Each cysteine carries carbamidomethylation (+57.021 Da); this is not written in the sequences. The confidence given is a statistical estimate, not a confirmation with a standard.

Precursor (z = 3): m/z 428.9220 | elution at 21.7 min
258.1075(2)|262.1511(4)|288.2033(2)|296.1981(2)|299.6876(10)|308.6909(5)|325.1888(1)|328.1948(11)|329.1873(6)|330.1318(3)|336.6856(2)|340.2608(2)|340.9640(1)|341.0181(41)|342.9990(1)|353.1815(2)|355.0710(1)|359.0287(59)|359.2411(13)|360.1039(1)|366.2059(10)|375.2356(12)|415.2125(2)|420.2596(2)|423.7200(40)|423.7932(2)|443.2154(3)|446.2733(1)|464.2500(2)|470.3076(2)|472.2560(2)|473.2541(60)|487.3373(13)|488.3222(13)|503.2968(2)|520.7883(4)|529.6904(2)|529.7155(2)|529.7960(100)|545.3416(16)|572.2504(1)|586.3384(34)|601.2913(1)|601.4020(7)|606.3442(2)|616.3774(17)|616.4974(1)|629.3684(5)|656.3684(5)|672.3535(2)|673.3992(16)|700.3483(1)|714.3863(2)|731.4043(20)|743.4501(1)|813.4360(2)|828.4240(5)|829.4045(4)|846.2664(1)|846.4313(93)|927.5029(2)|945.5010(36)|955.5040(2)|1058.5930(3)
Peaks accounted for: 299.6876 is y5-H2O^2+, 308.6909 is y5^2+, 330.1318 is internal VDD, 340.2608 is b3, 359.2411 is y3, 360.1039 is internal DDE, 366.2059 is y6^2+, 423.7200 is y7^2+, 443.2154 is internal LVDD, 464.2500 is y8-H2O^2+, 470.3076 is y4-NH3, 473.2541 is y8^2+, 487.3373 is y4, 520.7883 is y9-H2O^2+, 529.7960 is y9^2+, 586.3384 is y10^2+, 616.3774 is y5, 731.4043 is y6, 828.4240 is y7-H2O, 829.4045 is y7-NH3, 846.4313 is y7, 945.5010 is y8, 1058.5930 is y9
Rank 1: ILLVDDEKIAR
P(correct): 99%
Next best: n/a
Elemental formula: C57H101N15O18; Explained intensity: 66%; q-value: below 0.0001; Protein match: diguanylate cyclase (MXAN_4463, Q1D3Y9); Location: 4-14; Measured neutral mass: 1283.744 Da; Stretches of unproven order: I9-R11

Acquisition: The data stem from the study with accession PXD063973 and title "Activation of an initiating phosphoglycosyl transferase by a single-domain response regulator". This one is from Myxococcus xanthus DK 1622. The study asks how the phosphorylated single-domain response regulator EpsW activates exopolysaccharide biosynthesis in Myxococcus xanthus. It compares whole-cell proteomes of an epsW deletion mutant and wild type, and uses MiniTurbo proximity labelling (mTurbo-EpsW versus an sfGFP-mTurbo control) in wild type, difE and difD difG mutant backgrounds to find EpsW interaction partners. The peptides come from proteins digested with trypsin. Setup: Orbitrap Exploris 480, HCD.